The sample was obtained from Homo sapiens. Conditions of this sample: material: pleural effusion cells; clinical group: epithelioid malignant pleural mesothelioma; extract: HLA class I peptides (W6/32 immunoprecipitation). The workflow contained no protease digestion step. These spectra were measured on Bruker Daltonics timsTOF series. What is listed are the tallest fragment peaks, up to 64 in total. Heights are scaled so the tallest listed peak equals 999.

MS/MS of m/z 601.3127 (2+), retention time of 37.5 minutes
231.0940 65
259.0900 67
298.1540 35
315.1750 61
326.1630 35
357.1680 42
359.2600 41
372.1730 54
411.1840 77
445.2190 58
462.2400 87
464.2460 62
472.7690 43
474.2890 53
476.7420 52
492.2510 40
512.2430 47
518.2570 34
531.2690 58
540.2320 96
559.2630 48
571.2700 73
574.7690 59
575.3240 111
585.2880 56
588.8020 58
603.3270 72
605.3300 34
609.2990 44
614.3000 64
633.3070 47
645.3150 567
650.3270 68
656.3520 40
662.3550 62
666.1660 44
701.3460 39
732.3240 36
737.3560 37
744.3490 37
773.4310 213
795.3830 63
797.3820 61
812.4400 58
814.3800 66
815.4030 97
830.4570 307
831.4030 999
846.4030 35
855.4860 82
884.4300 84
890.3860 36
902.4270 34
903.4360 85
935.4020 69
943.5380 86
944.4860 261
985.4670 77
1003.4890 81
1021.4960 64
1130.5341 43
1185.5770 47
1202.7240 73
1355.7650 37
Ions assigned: 359.2600: y3, 474.2890: y4, 603.3270: y5, 773.4310: y7, 830.4570: y8, 943.5380: y9, 259.0900: b2, 372.1730: b3, 812.4400: y8-H2O, 411.1840: b4-H2O, 231.0940: a2
Call: EEIGGLEDVKL (confidence 99%)
PTMs: none
Mass error: -10.8 ppm
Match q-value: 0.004
Source protein: ATPase family gene 2 protein homolog B (AFG2B, Q9BVQ7)
Probable co-eluting peptide: EEIWKFSTY, 2+, precursor 601.79. Ions: 645.3150: y5, 831.4030: y6, 944.4860: y7, 1021.4960: b8